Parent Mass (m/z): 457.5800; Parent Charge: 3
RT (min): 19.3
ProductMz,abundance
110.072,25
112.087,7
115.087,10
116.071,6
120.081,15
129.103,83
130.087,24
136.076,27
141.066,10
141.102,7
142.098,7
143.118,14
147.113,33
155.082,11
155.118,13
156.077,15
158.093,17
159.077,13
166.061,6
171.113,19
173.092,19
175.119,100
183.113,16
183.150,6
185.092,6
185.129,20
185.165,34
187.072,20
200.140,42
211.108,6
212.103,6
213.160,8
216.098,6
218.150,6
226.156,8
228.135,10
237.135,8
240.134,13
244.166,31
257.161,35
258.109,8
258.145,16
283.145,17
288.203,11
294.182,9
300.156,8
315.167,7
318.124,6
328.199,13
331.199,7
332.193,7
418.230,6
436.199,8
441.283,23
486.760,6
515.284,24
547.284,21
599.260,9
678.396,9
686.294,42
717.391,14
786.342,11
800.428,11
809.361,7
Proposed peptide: VAEKEEGLPSSPK
Estimated confidence: 0.99
Formula: C59H99N15O22
Precursor error: +6.7 ppm
Matched intensity: 26%
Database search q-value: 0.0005
Source protein: Apoptosis facilitator Bcl-2-like protein 14 (Bcl2l14, Q9CPT0)
Protein positions: 98-110
Measured neutral mass: 1369.718 Da
Identified fragments: 129.103 -> y(1)-H2O | 147.113 -> y(1) | 244.166 -> y(2) | 130.087 -> y(1)-NH3 | 515.284 -> y(5) | 171.113 -> b(2) | 258.145 -> y(5)^2 | 143.118 -> a(2) | 226.156 -> y(2)-H2O | 300.156 -> b(3) | 331.199 -> y(3) | 418.230 -> y(4)

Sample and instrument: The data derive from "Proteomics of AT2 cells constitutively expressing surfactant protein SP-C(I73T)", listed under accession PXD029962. The sample comes from Mus musculus. Recorded for this sample: strain: C57BL/6J; material: isolated lung alveolar type 2 cells; genotype: Sftpc I73T knock-in (I73T/CreERT). Protease for the digest: trypsin. Fragmentation by HCD; spectra measured on Q Exactive HF.